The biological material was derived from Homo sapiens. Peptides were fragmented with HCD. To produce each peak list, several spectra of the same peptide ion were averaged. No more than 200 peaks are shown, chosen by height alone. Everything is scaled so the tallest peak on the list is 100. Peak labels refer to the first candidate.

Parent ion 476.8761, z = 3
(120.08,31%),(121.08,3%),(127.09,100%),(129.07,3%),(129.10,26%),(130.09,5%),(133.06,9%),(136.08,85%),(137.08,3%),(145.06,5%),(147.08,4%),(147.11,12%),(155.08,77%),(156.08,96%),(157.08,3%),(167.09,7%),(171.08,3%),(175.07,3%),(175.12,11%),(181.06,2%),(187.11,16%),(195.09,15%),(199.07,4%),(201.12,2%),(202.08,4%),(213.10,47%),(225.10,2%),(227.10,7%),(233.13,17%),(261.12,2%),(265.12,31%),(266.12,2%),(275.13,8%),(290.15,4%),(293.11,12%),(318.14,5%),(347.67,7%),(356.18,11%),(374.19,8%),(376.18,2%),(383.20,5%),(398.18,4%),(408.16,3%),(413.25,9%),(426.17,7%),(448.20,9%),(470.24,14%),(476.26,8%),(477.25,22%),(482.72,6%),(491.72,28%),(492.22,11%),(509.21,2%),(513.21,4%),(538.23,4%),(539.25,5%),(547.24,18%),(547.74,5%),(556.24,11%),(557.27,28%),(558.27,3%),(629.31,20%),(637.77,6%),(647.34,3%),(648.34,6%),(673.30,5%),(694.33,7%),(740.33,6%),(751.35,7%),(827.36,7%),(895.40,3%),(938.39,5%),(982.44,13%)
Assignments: a(2) = 127.09; y(1) = 156.08; Y immonium = 136.08; b(2) = 155.08; y(2) = 213.10; int. YE-CO = 265.12; y(11)^2 = 491.72; y(6) = 557.27; y(12)-H2O^2 = 547.24; int. PY-CO = 233.13; y(2)-H2O = 195.09; y(5) = 470.24; y(11) = 982.44; int. YE = 293.11; y(11)^2 M+1 = 492.22; y(12)^2 = 556.24; y(10)^2 = 448.20; y(8) = 751.35; y(7) = 694.33; y(7)^2 = 347.67; y(11)-H2O^2 = 482.72; y(13)^2 = 637.77; y(12)-H2O^2 M+1 = 547.74; y(4) = 383.20; y(6)-H2O = 539.25; b(3) = 318.14; int. SG = 145.06; int. SS-CO = 147.08; a(3) = 290.15; int. GSG = 202.08; y(1) M+1 = 157.08; Y immonium M+1 = 137.08; int. SS = 175.07; y(10) = 895.40; y(6) M+1 = 558.27; int. HS = 225.10; y(8)^2 = 376.18; int. PY = 261.12; int. YE-CO M+1 = 266.12
Best candidate: GPYESGSGHSSGLGH (firm)
Modifications: none; Molecular formula: C59H85N19O23; Calculated mass: 1427.6066 Da; Cleavages seen: 11 of 14; Residues the ladder does not order: G1-P2, G6-S7, G12-L13